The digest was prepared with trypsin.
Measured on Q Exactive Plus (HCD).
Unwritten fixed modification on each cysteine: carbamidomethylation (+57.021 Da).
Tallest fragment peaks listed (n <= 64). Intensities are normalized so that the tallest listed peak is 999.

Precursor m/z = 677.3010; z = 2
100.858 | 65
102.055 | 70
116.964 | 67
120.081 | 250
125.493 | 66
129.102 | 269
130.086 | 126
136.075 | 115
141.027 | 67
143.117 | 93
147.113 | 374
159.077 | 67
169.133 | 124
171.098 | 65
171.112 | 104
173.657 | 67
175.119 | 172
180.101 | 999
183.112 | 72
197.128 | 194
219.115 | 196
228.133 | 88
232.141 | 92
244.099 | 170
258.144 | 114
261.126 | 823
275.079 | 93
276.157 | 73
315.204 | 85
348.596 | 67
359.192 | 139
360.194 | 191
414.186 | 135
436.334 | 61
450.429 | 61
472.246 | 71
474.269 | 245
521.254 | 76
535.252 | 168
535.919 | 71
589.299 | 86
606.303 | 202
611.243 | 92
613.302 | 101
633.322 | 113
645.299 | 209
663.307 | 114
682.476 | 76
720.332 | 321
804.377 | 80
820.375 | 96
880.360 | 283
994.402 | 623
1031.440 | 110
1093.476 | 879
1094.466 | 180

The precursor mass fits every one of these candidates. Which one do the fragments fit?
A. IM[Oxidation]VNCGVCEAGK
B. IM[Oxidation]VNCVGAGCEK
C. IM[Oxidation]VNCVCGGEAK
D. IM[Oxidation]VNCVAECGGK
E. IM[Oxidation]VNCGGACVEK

IM[Oxidation]VNCGGACVEK, choice E.

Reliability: 0.99
Peak annotations:
102.055 → imm. E
129.102 → y1-H2O
130.086 → y1-NH3
147.113 → y1
197.128 → b2-CH4SO
258.144 → y2-H2O
261.126 → b2
275.079 → int. NC
276.157 → y2
360.194 → b3
535.252 → y4
645.299 → y6-H2O
663.307 → y6
720.332 → y7
880.360 → y8
994.402 → y9
1093.476 → y10